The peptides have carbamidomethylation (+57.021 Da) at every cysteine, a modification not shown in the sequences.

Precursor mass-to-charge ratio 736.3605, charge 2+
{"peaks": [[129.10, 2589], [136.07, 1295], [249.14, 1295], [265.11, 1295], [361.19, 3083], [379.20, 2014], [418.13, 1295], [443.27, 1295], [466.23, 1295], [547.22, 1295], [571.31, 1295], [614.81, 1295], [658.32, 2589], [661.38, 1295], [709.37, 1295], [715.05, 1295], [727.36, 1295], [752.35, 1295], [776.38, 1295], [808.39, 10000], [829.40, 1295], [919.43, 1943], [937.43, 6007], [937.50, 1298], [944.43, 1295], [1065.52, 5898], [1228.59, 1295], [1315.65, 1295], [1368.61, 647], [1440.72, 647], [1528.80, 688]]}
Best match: GVSYKEGGVESGFR
Probability: 99%
Modifications: none
Molecular formula: C64H98N18O22
Calculated monoisotopic mass: 1470.7103 Da
Mass error: -2.6 ppm
Explained intensity: 65%
Bonds covered: 8 of 13
Measured neutral mass: 1470.706 Da
Order taken from the database: G1-V2, G8-E10, G12-R14
Fragment matches: 379.20 -> y(3), 466.23 -> y(4), 808.39 -> y(8), 937.43 -> y(9), 1065.52 -> y(10), 1228.59 -> y(11), 614.81 -> y(11)++, 1315.65 -> y(12), 658.32 -> y(12)++, 361.19 -> b(7)++, 919.43 -> y(9)-H2O, 129.10 -> a(2), 727.36 -> prec-H2O++

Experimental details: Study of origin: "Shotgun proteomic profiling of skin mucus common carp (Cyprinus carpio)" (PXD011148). organism=Cyprinus carpio. Sample details: material: skin mucus; treatment: Ichthyophthirius multifiliis exposure by cohabitation; time: 9 days post-exposure; group: exposed 9 days. Proteolytic enzyme: trypsin. Instrument | TripleTOF 5600.